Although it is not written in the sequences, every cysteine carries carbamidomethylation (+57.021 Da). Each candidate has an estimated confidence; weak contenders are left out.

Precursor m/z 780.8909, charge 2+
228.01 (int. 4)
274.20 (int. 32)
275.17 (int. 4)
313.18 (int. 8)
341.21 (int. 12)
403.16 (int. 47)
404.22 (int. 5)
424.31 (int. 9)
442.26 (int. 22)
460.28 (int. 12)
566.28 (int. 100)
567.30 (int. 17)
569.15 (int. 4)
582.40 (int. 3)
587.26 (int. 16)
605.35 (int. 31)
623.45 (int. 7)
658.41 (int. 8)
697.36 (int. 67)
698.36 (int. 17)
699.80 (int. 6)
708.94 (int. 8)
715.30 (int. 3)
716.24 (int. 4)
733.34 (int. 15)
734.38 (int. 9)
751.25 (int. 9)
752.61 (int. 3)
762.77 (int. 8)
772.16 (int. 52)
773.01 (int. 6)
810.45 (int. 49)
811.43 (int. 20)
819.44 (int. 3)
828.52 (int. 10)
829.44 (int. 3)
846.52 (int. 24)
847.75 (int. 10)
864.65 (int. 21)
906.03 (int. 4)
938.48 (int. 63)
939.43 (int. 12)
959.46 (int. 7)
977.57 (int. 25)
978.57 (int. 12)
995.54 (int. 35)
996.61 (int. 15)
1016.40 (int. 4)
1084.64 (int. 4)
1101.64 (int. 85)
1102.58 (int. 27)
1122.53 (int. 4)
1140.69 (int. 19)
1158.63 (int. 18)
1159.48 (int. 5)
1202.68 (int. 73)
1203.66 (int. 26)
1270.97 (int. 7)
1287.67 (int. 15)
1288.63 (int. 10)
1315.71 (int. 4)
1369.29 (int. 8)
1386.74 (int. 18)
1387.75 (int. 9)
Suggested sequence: SGTLTYQLMYEVR [firm, 99%]
Mods: none | Matched intensity: 85% | Protein match: Succinate--CoA ligase [ADP-forming] subunit alpha (sucD, U1EX27) | Protein positions: 160-172 | Taxon: Cutibacterium granulosum | Precursor neutral mass: 1559.767 Da | Residues the ladder does not order: S1-G2
Fragment matches: b3-H2O 228.01, y2 274.20, b4-H2O 341.21, y3 403.16, y3 13C 404.22, b5-H2O 442.26, b5 460.28, y4 566.28, y4 13C 567.30, b6-H2O 605.35, b6 623.45, y10²⁺ 658.41, y5 697.36, y5 13C 698.36, y11²⁺ 708.94, b7-H2O 733.34, b7 751.25, parent-H2O²⁺ 772.16, y6 810.45, y6 13C 811.43, b8-H2O 846.52, y7 938.48, y7 13C 939.43, b9-H2O 977.57, b9-H2O 13C 978.57, b9 995.54, b9 13C 996.61, y8-NH3 1084.64, y8 1101.64, y8 13C 1102.58, b10 1158.63, b10 13C 1159.48, y9 1202.68, y9 13C 1203.66, b11 1287.67, b11 13C 1288.63, y10 1315.71, b12 1386.74, b12 13C 1387.75

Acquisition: The specimen is from Cutibacterium granulosum DSM 20700. The digesting enzyme was trypsin. Instrument: Orbitrap Fusion Lumos, CID. Fragment m/z values are accurate only to about 0.5.